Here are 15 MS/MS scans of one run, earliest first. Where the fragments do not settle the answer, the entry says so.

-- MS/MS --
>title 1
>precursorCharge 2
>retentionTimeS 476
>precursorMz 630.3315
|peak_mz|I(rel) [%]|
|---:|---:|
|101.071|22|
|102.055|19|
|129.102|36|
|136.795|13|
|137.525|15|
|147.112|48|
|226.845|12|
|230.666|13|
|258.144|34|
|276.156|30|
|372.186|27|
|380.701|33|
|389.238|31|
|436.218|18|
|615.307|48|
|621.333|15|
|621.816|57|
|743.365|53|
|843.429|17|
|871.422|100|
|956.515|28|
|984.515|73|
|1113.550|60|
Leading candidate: RIESEQQLEK [confident, 99%]
Mods: none
Precursor error: -2.6 ppm
Intensity explained: 87%
From protein: Ketol-acid reductoisomerase (NADP(+)) (ilvC, A0A4P9C686)
Residues: 307-316
Neutral mass: 1258.648 Da
Order not fixed by the main ion series: R1-E5
Fragment ions: 147.112 y1 | 276.156 y2 | 389.238 y3 | 615.307 b5 | 743.365 b6 | 372.186 b6(2+) | 871.422 b7 | 436.218 b7(2+) | 984.515 b8 | 1113.550 b9 | 129.102 y1-18 | 258.144 y2-18 | 843.429 a7 | 956.515 a8 | 621.816 prec-17(2+) | 101.071 imm. Q | 102.055 imm. E

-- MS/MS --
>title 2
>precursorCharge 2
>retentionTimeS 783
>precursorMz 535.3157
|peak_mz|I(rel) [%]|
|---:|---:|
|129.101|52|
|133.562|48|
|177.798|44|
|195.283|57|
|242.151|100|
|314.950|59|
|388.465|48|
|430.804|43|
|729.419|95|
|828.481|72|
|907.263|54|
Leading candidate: LQVPEKDIK [fairly confident, 90%]
Mods: none
Precursor error: -1.0 ppm
Intensity explained: 48%
From protein: V-type ATP synthase subunit E (CPZ25_003365, A0A4P9C4W3)
Residues: 120-128
Neutral mass: 1068.617 Da
Order not fixed by the main ion series: L1-Q2, P4-K9
Fragment ions: 729.419 y6 | 828.481 y7 | 242.151 b2 | 129.101 y1-18

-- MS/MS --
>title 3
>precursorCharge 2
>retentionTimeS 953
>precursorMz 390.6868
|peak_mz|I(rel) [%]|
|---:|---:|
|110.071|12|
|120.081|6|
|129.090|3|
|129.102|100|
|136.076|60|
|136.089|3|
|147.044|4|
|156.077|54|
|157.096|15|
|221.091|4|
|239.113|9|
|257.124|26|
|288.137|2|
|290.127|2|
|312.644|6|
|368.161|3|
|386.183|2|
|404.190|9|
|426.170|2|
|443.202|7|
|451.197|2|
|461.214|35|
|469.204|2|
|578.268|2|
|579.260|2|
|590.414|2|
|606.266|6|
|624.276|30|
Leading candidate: GVYGFTH [confident, 99%]
Mods: none
Precursor error: -1.5 ppm
Intensity explained: 94%
From protein: Glutamate decarboxylase (CPZ25_017700, A0A4P9CDW7)
Residues: 466-472
Neutral mass: 779.359 Da
Order not fixed by the main ion series: G1-V2
Fragment ions: 156.077 y1 | 257.124 y2 | 404.190 y3 | 461.214 y4 | 624.276 y5 | 312.644 y5(2+) | 157.096 b2 | 239.113 y2-18 | 386.183 y3-18 | 443.202 y4-18 | 606.266 y5-18 | 129.102 a2 | 221.091 int. YG | 368.161 int. YGF | 469.204 int. YGFT | 110.071 imm. H | 120.081 imm. F | 136.076 imm. Y

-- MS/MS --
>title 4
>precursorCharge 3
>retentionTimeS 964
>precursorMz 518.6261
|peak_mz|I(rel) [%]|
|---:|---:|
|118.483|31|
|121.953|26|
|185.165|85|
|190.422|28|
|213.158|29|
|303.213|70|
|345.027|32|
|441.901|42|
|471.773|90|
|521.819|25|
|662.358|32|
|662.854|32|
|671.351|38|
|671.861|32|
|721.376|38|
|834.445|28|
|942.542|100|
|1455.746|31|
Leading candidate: IVQGDVPEGLKDKR [tentative, 60%]
Neutral mass: 1552.856 Da
Fragment ions: 303.213 y2 | 942.542 y8 | 471.773 y8(2+) | 671.351 y12(2+) | 213.158 b2 | 662.358 y12-18(2+) | 662.854 y12-17(2+) | 185.165 a2

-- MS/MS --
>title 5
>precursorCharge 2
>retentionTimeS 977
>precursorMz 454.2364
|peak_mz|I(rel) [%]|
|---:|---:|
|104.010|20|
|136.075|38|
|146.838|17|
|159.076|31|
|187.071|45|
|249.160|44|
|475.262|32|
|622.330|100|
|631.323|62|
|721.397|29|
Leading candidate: DAVFNVSR [fairly confident, 90%]
Mods: none
Precursor error: +2.6 ppm
Intensity explained: 57%
From protein: Homoserine kinase (thrB, A0A4P9C740)
Residues: 186-193
Neutral mass: 906.458 Da
Order not fixed by the main ion series: D1-A2, N5-R8
Fragment ions: 475.262 y4 | 622.330 y5 | 721.397 y6 | 187.071 b2 | 159.076 a2

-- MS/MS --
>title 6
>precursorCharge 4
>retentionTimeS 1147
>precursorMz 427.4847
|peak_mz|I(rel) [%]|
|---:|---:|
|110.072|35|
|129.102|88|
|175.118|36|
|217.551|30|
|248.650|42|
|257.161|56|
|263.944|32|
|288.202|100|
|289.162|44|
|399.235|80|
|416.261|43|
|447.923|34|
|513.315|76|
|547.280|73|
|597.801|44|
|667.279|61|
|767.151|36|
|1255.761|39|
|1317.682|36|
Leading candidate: KIGQTVVHDDTPQIR [fairly confident, 90%]
Mods: none
Precursor error: -0.8 ppm
Intensity explained: 59%
From protein: Large ribosomal subunit protein uL30 (rpmD, A0A4P9CA77)
Residues: 31-45
Neutral mass: 1705.910 Da
Order not fixed by the main ion series: K1-D10
Fragment ions: 175.118 y1 | 288.202 y2 | 416.261 y3 | 513.315 y4 | 257.161 y4(2+) | 547.280 b10(2+) | 597.801 b11(2+) | 399.235 y3-17 | 248.650 y4-17(2+) | 110.072 imm. H

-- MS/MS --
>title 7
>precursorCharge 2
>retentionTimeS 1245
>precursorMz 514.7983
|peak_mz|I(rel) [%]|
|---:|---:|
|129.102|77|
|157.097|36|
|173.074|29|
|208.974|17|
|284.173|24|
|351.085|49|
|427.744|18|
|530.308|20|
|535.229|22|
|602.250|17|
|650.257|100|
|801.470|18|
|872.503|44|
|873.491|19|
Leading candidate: GVAGTIFVHK [fairly confident, 90%]
Mods: none
Precursor error: +0.6 ppm
Intensity explained: 48%
From protein: phosphoenolpyruvate--glycerone phosphotransferase (CPZ25_007840, A0A4P9C8Z4)
Residues: 149-158
Neutral mass: 1027.582 Da
Order not fixed by the main ion series: G1-V2, G4-I6, F7-V8, H9-K10
Fragment ions: 284.173 y2 | 530.308 y4 | 801.470 y7 | 872.503 y8 | 157.097 b2 | 427.744 y8-18(2+) | 129.102 a2

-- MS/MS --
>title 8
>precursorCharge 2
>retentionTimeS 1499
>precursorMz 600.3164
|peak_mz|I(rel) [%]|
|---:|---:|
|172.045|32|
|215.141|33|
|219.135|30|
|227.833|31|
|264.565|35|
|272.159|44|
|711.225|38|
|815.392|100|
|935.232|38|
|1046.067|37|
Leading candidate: TLGIPGEDELR [fairly confident, 90%]
Mods: none
Precursor error: -0.9 ppm
Intensity explained: 42%
From protein: Thioredoxin reductase (trxB, A0A4P9CAV6)
Residues: 118-128
Neutral mass: 1198.618 Da
Order not fixed by the main ion series: T1-L2, P5-R11
Fragment ions: 815.392 y7 | 215.141 b2 | 272.159 b3

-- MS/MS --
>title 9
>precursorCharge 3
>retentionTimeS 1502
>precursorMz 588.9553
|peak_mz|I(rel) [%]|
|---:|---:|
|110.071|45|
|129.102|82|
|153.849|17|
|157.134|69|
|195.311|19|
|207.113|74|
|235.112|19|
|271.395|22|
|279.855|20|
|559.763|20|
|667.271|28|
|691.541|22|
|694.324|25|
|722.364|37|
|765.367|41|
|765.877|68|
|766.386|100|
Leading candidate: SFSGNKEHLAEMMKR [fairly confident, 90%]
Mods: none
Precursor error: -0.4 ppm
Intensity explained: 44%
From protein: 2-oxoacid:ferredoxin oxidoreductase subunit beta (CPZ25_016875, A0A4V1GMD7)
Residues: 165-179
Neutral mass: 1763.844 Da
Order not fixed by the main ion series: S1-F2, G4-L9, E11-R15
Fragment ions: 694.324 y5 | 765.367 y6 | 722.364 y12(2+) | 765.877 y13(2+) | 235.112 b2 | 207.113 a2 | 110.071 imm. H

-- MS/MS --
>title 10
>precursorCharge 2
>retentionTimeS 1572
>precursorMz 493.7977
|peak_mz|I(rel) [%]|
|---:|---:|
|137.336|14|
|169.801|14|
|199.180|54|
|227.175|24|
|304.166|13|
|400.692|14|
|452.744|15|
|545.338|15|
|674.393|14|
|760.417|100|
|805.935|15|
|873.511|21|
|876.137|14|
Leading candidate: LLSGALDGLK [fairly confident, 90%]
Mods: none
Precursor error: +0.1 ppm
Intensity explained: 66%
From protein: 6,7-dimethyl-8-ribityllumazine synthase (ribH, A0A4P9C573)
Residues: 30-39
Neutral mass: 985.581 Da
Order not fixed by the main ion series: S3-A5, L6-K10
Fragment ions: 545.338 y5 | 760.417 y8 | 873.511 y9 | 227.175 b2 | 199.180 a2

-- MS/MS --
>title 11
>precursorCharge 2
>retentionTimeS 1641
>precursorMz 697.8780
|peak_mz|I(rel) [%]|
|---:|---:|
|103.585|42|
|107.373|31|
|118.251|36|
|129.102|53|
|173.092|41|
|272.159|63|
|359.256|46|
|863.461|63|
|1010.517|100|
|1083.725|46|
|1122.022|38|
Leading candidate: TAVLFGSGDSITVK [fairly confident, 90%]
Mods: none
Precursor error: -2.8 ppm
Intensity explained: 57%
From protein: Pirin family protein (CPZ25_003805, A0A4P9C558)
Residues: 214-227
Neutral mass: 1393.741 Da
Order not fixed by the main ion series: T1-A2, G6-K14
Fragment ions: 863.461 y9 | 1010.517 y10 | 173.092 b2 | 272.159 b3 | 129.102 y1-18

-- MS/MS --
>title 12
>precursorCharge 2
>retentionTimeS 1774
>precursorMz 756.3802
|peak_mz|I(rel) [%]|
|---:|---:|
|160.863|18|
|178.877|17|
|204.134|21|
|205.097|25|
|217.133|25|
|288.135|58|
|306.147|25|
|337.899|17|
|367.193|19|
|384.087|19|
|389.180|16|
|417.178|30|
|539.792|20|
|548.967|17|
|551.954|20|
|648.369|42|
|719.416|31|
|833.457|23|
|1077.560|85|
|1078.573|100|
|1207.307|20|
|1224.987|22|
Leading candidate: GFTEPFNAPIAYGK [confident, 99%]
Mods: none
Precursor error: +0.1 ppm
Intensity explained: 54%
From protein: FAD-dependent oxidoreductase (CPZ25_013115, A0A4P9C9P2)
Residues: 311-324
Neutral mass: 1510.746 Da
Order not fixed by the main ion series: G1-F2, P5-F6, P9-A11, G13-K14
Fragment ions: 204.134 y2 | 367.193 y3 | 648.369 y6 | 719.416 y7 | 833.457 y8 | 1077.560 y10 | 205.097 b2 | 306.147 b3 | 288.135 b3-18 | 417.178 b4-18

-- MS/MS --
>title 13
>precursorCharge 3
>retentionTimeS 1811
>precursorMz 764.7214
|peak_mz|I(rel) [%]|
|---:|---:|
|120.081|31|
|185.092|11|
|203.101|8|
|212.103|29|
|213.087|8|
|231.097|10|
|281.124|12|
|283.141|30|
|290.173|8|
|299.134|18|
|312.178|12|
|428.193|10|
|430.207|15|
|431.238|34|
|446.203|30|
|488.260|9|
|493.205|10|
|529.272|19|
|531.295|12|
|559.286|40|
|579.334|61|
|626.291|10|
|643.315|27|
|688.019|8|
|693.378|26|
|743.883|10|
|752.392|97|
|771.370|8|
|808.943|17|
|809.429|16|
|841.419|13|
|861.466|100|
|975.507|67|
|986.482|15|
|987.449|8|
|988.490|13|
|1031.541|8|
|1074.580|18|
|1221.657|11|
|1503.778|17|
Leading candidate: ETPNSFIPGQFVNPANPAVHR [confident, 99%]
Mods: none
Precursor error: -1.0 ppm
Intensity explained: 86%
From protein: Cysteine synthase (cysK, A0A4P9CC48)
Residues: 138-158
Neutral mass: 2291.142 Da
Order not fixed by the main ion series: E1-T2, P3-F6, P8-Q10, P14-A15, P17-V19, H20-R21
Fragment ions: 312.178 y2 | 579.334 y5 | 290.173 y5(2+) | 693.378 y6 | 861.466 y8 | 431.238 y8(2+) | 975.507 y9 | 488.260 y9(2+) | 1074.580 y10 | 1221.657 y11 | 1503.778 y14 | 752.392 y14(2+) | 808.943 y15(2+) | 1031.541 y19(2+) | 231.097 b2 | 529.272 y10-17(2+) | 743.883 y14-17(2+) | 213.087 b2-18 | 771.370 b7-18 | 203.101 a2 | 212.103 int. PN | 281.124 int. PNS-18 | 283.141 int. PGQ | 299.134 int. PNS | 430.207 int. PGQF | 446.203 int. PNSF | 559.286 int. PNSFI | 643.315 int. PGQFVN | 120.081 imm. F

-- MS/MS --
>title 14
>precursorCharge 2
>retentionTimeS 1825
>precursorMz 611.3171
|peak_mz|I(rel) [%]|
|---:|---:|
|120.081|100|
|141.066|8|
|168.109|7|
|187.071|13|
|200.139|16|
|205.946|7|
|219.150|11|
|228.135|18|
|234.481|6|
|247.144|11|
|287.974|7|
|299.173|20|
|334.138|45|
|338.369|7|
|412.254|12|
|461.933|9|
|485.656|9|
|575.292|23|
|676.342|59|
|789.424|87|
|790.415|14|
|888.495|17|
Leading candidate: ADFVLTGNWAK [confident, 99%]
Mods: none
Precursor error: +0.6 ppm
Intensity explained: 75%
From protein: Phosphoserine aminotransferase (serC, A0A4P9CB50)
Residues: 94-104
Neutral mass: 1220.620 Da
Order not fixed by the main ion series: A1-D2, G7-K11
Fragment ions: 575.292 y5 | 676.342 y6 | 789.424 y7 | 888.495 y8 | 187.071 b2 | 334.138 b3 | 200.139 y2-18 | 219.150 int. FV-28 | 247.144 int. FV | 120.081 imm. F

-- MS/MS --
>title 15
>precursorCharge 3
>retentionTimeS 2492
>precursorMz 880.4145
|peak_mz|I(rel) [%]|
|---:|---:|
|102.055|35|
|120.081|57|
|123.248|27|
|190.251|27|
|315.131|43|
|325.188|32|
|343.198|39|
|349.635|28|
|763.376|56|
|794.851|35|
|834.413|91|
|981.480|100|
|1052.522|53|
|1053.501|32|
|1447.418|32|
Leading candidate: AGLTIDDMDLVEANEAFAAQSCAVGK [tentative, 60%]
Neutral mass: 2638.222 Da
Fragment ions: 763.376 y8 | 834.413 y9 | 981.480 y10 | 1052.522 y11 | 343.198 b4 | 325.188 b4-18 | 315.131 int. EAN | 102.055 imm. E | 120.081 imm. F

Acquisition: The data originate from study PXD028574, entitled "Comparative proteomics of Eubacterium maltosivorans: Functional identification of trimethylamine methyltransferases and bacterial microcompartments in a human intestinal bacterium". Origin (species): Eubacterium maltosivorans. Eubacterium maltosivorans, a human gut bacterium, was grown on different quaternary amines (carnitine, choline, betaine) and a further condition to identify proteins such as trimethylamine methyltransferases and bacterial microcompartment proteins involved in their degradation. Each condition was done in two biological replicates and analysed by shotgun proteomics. Experimental condition: material: cells; medium: basal medium with 2.5 g/L peptone and 2.5 g/L yeast extract; treatment: carnitine; dose: 20 mM; time: late exponential phase. The enzyme used for digestion was trypsin. Instrument and fragmentation method: Orbitrap Exploris 480, HCD.